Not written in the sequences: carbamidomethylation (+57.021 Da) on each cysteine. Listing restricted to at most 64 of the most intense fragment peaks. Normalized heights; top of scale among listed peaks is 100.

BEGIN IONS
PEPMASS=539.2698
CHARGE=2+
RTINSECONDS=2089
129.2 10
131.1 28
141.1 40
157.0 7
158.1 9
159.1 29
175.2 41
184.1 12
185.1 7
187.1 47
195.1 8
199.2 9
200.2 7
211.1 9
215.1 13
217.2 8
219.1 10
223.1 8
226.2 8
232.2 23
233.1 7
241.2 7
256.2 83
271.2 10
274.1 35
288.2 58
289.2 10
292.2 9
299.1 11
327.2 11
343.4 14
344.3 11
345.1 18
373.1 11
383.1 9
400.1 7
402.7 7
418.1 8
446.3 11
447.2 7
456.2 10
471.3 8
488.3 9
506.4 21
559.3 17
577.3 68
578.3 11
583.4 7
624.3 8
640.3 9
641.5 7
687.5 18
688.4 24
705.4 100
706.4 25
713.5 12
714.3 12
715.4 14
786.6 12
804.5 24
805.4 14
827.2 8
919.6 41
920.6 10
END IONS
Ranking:
1) SAPSAGGFIDR [95%]
Chemical formula: C46H72N14O16 | Calculated monoisotopic mass: 1076.5251 Da | Precursor error: -0.0 ppm | Intensity explained: 29% | Cleavages seen: 4 of 10 | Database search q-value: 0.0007 | Protein: Cyclopropane fatty-acyl-phospholipid synthase (MSMEI_6119, I7FML1) | Measured neutral mass: 1076.525 Da | Residues the ladder does not order: S1-A2, S4-G6, G7-D10
Matched peaks: 131.1 [a2]; 141.1 [b2-H2O]; 157.0 [y1-H2O]; 158.1 [y1-NH3]; 159.1 [b2]; 175.2 [y1]; 256.2 [b3]; 402.7 [y8-H2O^2]; 471.3 [b6]; 804.5 [y8-H2O]; 805.4 [y8-H2O isotope]; 919.6 [y9]; 920.6 [y9 isotope]

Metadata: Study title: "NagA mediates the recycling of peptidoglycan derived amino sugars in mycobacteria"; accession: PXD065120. Sample source (organism): Mycolicibacterium smegmatis. Sample details: material: whole cells; medium: Middlebrook 7H9; time: mid-exponential phase (OD600 0.8); genotype: wild type. The protease used was trypsin. Measurements were performed with Orbitrap Fusion as the instrument. Fragments were measured at unit resolution, so match them within 0.5 m/z.